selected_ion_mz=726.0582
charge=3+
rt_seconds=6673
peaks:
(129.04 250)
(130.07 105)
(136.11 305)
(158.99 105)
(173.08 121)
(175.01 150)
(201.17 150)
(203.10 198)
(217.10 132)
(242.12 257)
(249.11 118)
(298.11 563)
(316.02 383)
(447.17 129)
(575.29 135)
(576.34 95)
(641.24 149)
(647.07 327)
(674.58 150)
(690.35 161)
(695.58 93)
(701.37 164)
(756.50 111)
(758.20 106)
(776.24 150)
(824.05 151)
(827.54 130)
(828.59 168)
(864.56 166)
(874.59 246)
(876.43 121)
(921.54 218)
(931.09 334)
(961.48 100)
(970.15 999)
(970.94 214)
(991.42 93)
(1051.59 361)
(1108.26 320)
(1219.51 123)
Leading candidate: DSILTTVVKDIDGEVTTLEK
Confidence in the match: 90%
Modifications: none
Calculated mass: 2175.1522 Da
Precursor error: +0.3 ppm
Backbone bonds with an ion: 9 of 19
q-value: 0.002
Peptide ends: one end was not made by the enzyme
Assigned peaks: {"y1-H2O": 129.04, "a2": 175.01, "b2": 203.10, "b3-H2O": 298.11, "b3": 316.02, "y12++": 674.58, "y6": 690.35, "y15++": 824.05, "y16++": 874.59, "y8": 876.43, "y17++": 931.09, "y9": 991.42, "y11": 1219.51}

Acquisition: Proteolysis was carried out with trypsin. Acquisition details: instrument Orbitrap Fusion, fragmentation HCD. MS2 resolution: low (0.5 m/z tolerance).